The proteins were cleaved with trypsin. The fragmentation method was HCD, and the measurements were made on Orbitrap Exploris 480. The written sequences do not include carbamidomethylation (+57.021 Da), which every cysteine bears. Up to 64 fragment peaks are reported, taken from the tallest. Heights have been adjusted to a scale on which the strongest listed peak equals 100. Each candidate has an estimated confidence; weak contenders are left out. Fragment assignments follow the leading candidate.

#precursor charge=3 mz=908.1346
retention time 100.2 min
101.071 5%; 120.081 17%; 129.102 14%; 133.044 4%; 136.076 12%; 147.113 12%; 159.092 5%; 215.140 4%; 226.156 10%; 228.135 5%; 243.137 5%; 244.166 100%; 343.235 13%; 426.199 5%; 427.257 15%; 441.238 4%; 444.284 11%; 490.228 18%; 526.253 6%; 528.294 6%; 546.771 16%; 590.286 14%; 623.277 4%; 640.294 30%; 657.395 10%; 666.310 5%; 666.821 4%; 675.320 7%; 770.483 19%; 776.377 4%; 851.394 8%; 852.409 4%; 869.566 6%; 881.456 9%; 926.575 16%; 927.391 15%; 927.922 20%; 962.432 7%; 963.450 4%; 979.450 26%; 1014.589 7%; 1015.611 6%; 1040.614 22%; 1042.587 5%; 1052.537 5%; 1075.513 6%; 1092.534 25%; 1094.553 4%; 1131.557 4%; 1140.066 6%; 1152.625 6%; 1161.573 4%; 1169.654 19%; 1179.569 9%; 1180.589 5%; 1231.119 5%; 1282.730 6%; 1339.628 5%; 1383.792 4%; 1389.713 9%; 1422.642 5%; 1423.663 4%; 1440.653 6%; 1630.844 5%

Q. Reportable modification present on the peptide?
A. Negative.

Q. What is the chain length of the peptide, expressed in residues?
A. 25 residues long.

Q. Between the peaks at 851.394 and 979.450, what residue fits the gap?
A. That is a gap of 128.056, so it matches glutamine (Q) (residue mass 128.059).

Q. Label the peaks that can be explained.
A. Q immonium = 101.071; y1-18 = 129.102; C(cam) immonium = 133.044; y1 = 147.113; internal-TL = 215.140; y2-18 = 226.156; internal-LN = 228.135; internal-LE = 243.137; y2 = 244.166; y3 = 343.235; y4-17 = 427.257; y4 = 444.284; b5 = 526.253; b6-17 = 623.277; b6 = 640.294; y6 = 657.395; y7 = 770.483; b8 = 851.394; y9 = 926.575; b9-17 = 962.432; b9 = 979.450; y10 = 1040.614; b10-17 = 1075.513; b10 = 1092.534; y11-17 = 1152.625; b11-18 = 1161.573; y11 = 1169.654; b11 = 1179.569; y12 = 1282.730; y13 = 1383.792; b13-18 = 1422.642; b13 = 1440.653; y15 = 1630.844

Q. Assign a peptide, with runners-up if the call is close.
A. LPEDANPNQISCTLENGVLNVTVPK (0.95)